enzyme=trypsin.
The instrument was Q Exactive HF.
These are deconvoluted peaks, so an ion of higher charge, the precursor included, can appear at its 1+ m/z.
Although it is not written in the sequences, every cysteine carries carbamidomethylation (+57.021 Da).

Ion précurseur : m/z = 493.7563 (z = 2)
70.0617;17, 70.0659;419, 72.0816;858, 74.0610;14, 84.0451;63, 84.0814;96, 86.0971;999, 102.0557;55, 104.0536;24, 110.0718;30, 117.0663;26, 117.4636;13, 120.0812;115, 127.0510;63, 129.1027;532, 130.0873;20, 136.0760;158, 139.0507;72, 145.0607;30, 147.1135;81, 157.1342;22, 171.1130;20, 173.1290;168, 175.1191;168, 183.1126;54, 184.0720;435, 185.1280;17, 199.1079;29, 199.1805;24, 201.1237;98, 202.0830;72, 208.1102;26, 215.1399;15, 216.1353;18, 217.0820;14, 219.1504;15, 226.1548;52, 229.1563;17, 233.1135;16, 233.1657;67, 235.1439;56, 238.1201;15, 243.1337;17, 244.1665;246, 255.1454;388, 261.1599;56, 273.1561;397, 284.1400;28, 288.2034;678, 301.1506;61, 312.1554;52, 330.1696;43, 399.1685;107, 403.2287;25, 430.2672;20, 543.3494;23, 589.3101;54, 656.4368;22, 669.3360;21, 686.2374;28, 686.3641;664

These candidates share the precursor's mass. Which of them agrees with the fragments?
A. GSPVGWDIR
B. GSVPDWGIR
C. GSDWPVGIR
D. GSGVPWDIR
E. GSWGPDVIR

GSGVPWDIR, listed as D.

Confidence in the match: 0.99
Fragment ions:
175.1191	y1
288.2034	y2
403.2287	y3
589.3101	y4
686.3641	y5
145.0607	b2
202.0830	b3
301.1506	b4
669.3360	y5-17
127.0510	b2-18
184.0720	b3-18
117.0663	a2
273.1561	a4
284.1400	PW internal
399.1685	PWD internal
70.0659	immonium P
72.0816	immonium V
86.0971	immonium L/I